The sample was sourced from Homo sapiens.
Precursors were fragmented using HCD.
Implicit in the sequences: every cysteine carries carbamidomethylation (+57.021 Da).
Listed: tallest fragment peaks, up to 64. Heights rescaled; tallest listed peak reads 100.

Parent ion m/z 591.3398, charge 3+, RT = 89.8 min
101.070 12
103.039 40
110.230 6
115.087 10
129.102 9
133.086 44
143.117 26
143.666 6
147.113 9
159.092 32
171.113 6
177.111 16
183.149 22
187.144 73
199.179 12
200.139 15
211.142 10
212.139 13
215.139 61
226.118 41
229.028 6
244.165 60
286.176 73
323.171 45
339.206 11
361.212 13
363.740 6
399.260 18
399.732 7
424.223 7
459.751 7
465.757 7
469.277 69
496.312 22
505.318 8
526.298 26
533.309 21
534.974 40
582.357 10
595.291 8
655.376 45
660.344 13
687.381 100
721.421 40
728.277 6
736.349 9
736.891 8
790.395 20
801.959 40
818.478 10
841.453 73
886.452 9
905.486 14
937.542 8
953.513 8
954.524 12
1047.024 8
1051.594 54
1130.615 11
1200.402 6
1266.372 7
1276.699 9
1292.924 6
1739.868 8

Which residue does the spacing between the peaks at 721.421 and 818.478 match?
The peaks are 97.057 apart, matching proline (P) with residue mass 97.053.

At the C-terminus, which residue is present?
Lysine (K)

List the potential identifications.
TLALPPQPLWSVPQPK (confidence 0.99)

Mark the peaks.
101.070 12 imm. Q
103.039 40 unassigned
110.230 6 unassigned
115.087 10 unassigned
129.102 9 y1-H2O
133.086 44 unassigned
143.117 26 unassigned
143.666 6 unassigned
147.113 9 y1
159.092 32 imm. W
171.113 6 unassigned
177.111 16 unassigned
183.149 22 internal LP-CO
187.144 73 a2
199.179 12 unassigned
200.139 15 unassigned
211.142 10 internal LP
212.139 13 unassigned
215.139 61 b2
226.118 41 internal PQ
229.028 6 unassigned
244.165 60 y2
286.176 73 b3
323.171 45 internal PPQ
339.206 11 unassigned
361.212 13 unassigned
363.740 6 unassigned
399.260 18 b4
399.732 7 unassigned
424.223 7 unassigned
459.751 7 unassigned
465.757 7 unassigned
469.277 69 y4
496.312 22 b5
505.318 8 unassigned
526.298 26 y9^2
533.309 21 internal PPQPL
534.974 40 unassigned
582.357 10 unassigned
595.291 8 unassigned
655.376 45 y6
660.344 13 unassigned
687.381 100 y12^2
721.421 40 b7
728.277 6 unassigned
736.349 9 unassigned
736.891 8 unassigned
790.395 20 unassigned
801.959 40 unassigned
818.478 10 b8
841.453 73 y7
886.452 9 unassigned
905.486 14 unassigned
937.542 8 unassigned
953.513 8 unassigned
954.524 12 y8
1047.024 8 unassigned
1051.594 54 y9
1130.615 11 unassigned
1200.402 6 unassigned
1266.372 7 unassigned
1276.699 9 y11
1292.924 6 unassigned
1739.868 8 unassigned

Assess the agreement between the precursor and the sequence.
m/z calculated: 591.3417. Resulting error: -3.2 ppm.